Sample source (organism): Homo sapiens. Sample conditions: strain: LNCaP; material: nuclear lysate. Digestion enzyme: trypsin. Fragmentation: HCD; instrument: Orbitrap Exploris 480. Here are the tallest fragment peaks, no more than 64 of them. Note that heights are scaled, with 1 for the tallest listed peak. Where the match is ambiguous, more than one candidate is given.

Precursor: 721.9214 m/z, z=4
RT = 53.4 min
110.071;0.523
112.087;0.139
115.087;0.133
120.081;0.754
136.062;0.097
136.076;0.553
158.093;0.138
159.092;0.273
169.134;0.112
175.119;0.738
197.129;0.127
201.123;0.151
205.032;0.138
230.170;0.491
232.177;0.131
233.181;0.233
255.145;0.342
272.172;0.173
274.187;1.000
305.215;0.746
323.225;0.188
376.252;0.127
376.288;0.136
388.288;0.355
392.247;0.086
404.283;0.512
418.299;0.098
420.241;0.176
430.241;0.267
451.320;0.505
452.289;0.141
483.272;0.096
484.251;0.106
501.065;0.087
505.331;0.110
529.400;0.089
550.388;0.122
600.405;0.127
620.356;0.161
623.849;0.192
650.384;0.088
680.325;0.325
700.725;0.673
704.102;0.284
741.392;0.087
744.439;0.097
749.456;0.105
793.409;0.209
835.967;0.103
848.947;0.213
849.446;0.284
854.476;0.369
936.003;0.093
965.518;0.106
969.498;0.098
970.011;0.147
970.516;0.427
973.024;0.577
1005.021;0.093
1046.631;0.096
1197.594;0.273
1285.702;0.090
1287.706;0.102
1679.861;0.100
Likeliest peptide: (tmtpro)-DMELPTEK(tmtpro)EVALVK(tmtpro)DVR (90%)
Chemical formula: C109[13C]21H221N25[15N]6O38S | Mass error: +0.1 ppm | Cleavages seen: 5 of 16 | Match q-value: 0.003 | Protein's organism: Homo sapiens | Precursor neutral mass: 2883.656 Da | Order not shown by the fragments: M2-E3, P5-D15
Explained peaks: [(274.187, "y_2+"), (305.215, "tag ion"), (175.119, "y_1+"), (680.325, "b_3+"), (793.409, "b_4+"), (420.241, "b_1+"), (112.087, "immonium R-NH3"), (158.093, "y_1-NH3+"), (1046.631, "y_13++"), (392.247, "a_1+")]